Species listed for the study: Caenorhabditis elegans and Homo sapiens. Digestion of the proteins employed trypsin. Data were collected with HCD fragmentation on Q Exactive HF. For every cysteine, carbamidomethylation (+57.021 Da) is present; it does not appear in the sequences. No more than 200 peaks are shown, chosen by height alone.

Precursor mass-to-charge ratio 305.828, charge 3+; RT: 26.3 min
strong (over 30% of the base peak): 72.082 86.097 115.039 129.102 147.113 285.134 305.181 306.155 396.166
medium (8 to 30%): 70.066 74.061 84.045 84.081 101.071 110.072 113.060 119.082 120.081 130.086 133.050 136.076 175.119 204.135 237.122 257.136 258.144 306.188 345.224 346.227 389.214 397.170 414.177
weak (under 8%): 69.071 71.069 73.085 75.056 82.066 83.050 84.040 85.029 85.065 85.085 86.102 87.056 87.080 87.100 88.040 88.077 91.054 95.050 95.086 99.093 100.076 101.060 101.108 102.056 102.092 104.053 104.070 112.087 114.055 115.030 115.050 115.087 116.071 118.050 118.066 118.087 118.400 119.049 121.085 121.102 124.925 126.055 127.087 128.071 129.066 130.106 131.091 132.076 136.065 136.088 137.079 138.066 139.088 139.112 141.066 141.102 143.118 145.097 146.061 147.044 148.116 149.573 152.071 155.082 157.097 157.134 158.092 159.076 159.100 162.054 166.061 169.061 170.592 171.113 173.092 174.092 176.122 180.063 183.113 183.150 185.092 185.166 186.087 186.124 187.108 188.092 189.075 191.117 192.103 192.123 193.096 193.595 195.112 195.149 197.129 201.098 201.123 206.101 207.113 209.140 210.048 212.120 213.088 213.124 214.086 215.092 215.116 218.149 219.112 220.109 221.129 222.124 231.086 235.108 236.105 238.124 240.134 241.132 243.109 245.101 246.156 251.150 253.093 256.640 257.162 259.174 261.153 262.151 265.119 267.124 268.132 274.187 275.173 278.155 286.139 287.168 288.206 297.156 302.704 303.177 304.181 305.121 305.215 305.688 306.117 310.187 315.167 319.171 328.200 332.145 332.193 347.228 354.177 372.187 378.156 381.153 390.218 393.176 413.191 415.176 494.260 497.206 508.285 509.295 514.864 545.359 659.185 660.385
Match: HFELGGQK (0.98)
Monoisotopic mass: 914.4610 Da | Intensity explained: 47% | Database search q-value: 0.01 | Protein: Large ribosomal subunit protein eL42 (rpl-36A, P48166) | Position in protein: 89-96 | Precursor neutral mass: 914.462 Da
Marked peaks: 74.06 = y1++, 84.05 = immonium E-H2O, 84.08 = immonium K-NH3, 85.09 = immonium K-NH3 iso1, 86.10 = immonium L/I, 87.06 = internal GG-CO, 101.07 = immonium Q, 101.11 = immonium K, 102.06 = immonium E, 110.07 = immonium H, 115.05 = internal GG, 120.08 = immonium F, 121.09 = immonium F iso1, 129.10 = y1-H2O, 130.09 = y1-NH3, 130.11 = y1-H2O iso1, 131.09 = y1-NH3 iso1, 143.12 = internal LG-CO, 147.11 = y1, 148.12 = y1 iso1, 158.09 = internal GQ-CO, 171.11 = internal LG, 186.09 = internal GQ, 195.11 = y4++, 243.11 = internal GGQ, 257.16 = y2-H2O, 258.14 = y2-NH3, 267.12 = b2-H2O, 275.17 = y2, 285.13 = b2, 286.14 = b2 iso1, 315.17 = y3-NH3, 332.19 = y3, 372.19 = y4-NH3, 389.21 = y4, 390.22 = y4 iso1, 396.17 = b3-H2O, 397.17 = b3-H2O iso1, 414.18 = b3, 415.18 = b3 iso1